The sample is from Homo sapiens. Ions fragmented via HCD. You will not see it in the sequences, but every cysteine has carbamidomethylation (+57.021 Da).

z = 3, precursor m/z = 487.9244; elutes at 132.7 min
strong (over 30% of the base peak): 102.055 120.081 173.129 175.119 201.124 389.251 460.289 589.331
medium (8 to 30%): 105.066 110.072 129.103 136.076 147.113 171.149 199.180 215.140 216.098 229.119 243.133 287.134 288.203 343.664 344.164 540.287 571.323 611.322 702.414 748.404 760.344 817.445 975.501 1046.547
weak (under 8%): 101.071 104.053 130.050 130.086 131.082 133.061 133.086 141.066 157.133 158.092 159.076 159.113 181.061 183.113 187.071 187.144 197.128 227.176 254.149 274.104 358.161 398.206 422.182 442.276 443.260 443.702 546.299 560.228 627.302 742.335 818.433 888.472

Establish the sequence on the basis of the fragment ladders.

For the precursor at m/z 487.9244 in charge state 3+, the neutral mass is 1460.751 Da.

The y ions, taken from the C-terminus, build up from water plus a proton (19.018):
y1 175.119: +156.101 = R
y2 288.203: +113.084 = L/I
y3 389.251: +101.048 = T
y4 460.289: +71.038 = A
y5 589.331: +129.042 = E
y6 702.414: +113.083 = L/I
y7 817.445: +115.031 = D
y8 888.472: +71.027 = A
y9 975.501: +87.029 = S
y10 1046.547: +71.046 = A
Gap from the last y ion to MH+: 415.21 = an open gap

Beginning at a proton (1.007), read the b ions from the N-terminus:
b2 201.124: +200.117 = a gap that fits L/I + S, or T + V (order open)
b ion 760.344: +559.220 = an open gap

Between the cleavages of b 201.124 and y 1046.547, by the precursor mass: 215.09 = a gap that fits N + T, or Q + S (order open)

Reading, N- to C-terminus: [gap 200.117][gap 215.09]ASADLEATLR (unresolved stretches are given as masses). Each L may be isoleucine.

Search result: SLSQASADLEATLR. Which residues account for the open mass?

200.117: SL, 200.116 by calculation
215.09: SQ, 215.091 by calculation
Whole peptide: calculated 1460.747 Da, measured 1460.751.

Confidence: almost certain
Annotation: {"101.07": "immonium Q", "102.06": "immonium E", "131.08": "AS-CO internal", "141.07": "AS-H2O internal", "158.09": "y(1)-NH3", "159.08": "AS internal", "173.13": "a(2)", "175.12": "y(1)", "183.11": "b(2)-H2O", "187.07": "AD internal", "187.14": "TL-CO internal", "197.13": "TL-H2O internal", "201.12": "b(2)", "215.14": "TL internal", "216.10": "SQ internal", "229.12": "DL internal", "243.13": "LE internal", "274.10": "SAD internal", "287.13": "SQA internal", "288.20": "y(2)", "358.16": "DLE internal", "389.25": "y(3)", "398.21": "b(4)-H2O", "442.28": "y(4)-H2O", "443.26": "y(4)-NH3", "460.29": "y(4)", "571.32": "y(5)-H2O", "589.33": "y(5)", "702.41": "y(6)", "742.34": "b(8)-H2O", "760.34": "b(8)", "817.45": "y(7)", "888.47": "y(8)", "975.50": "y(9)", "1046.55": "y(10)"}